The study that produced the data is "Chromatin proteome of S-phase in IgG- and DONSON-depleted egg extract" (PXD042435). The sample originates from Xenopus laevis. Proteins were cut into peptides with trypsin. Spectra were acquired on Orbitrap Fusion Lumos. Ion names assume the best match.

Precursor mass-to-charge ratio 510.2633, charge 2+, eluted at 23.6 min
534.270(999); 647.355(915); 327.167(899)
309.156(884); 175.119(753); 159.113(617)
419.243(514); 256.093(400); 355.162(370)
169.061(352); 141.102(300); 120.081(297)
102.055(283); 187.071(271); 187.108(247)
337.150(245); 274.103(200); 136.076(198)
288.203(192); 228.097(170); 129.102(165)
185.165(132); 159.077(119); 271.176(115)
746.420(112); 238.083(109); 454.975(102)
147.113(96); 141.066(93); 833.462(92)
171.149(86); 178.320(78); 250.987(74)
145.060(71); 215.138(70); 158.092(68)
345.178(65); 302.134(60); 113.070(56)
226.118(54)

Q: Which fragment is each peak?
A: y_1 175.12, y_2 288.20, y_3 419.24, y_4 534.27, y_5 647.36, y_6 746.42, y_7 833.46, b_2 187.07, b_3 274.10, y_1-NH3 158.09, y_2-NH3 271.18, b_2-H2O 169.06, b_3-H2O 256.09, b_4-H2O 355.16, a_1 102.06, a_2 159.08, int GS 145.06, int SV-CO 159.11, int SV 187.11

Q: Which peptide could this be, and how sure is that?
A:
  EGSVLDMLR	very high